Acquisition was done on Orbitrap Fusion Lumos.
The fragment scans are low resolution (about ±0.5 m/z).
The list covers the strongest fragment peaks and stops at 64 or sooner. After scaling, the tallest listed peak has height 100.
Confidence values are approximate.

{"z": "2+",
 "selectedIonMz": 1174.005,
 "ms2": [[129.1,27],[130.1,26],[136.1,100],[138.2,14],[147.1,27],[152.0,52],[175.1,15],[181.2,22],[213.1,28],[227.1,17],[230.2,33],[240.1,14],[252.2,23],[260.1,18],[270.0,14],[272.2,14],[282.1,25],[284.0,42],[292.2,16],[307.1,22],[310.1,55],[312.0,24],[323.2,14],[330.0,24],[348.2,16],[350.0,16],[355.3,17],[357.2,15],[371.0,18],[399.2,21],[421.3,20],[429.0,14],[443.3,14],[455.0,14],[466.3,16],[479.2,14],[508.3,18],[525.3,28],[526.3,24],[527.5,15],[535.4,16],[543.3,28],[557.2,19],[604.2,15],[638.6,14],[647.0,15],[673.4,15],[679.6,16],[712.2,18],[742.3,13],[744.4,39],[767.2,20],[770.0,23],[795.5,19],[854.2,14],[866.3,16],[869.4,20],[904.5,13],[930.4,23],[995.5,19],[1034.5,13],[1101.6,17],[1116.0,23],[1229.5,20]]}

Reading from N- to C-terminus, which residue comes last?
K = lysine.

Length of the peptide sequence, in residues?
21 residues long.

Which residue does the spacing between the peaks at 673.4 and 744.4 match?
Taking the difference yields 71.0, in agreement with alanine (A), residue mass 71.0.

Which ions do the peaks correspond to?
147.1 [y1 +K], 310.1 [y2 +Y], 526.3 [y4 +SE], 673.4 [y5 +F], 744.4 [y6 +A], 1101.6 [y9 +EEV], 1229.5 [y10 +K], 260.1 [b3 +DGS], 357.2 [b4 +P], 543.3 [b6 +DA], 129.1 [y1-H2O], 292.2 [y2-H2O], 770.0 [y13-H3PO4²⁺], 136.1 [imm(Y)]

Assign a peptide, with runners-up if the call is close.
DGSPDAPAT(ph)PEKEEVAFSEYK (98%)

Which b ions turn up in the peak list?
b3, b4 and b6.

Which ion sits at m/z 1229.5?
The peak at m/z 1229.5 is y10: the last 10 residues (KEEVAFSEYK), charge 1+.

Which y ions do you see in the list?
y1, y2, y4, y5, y6, y9 and y10.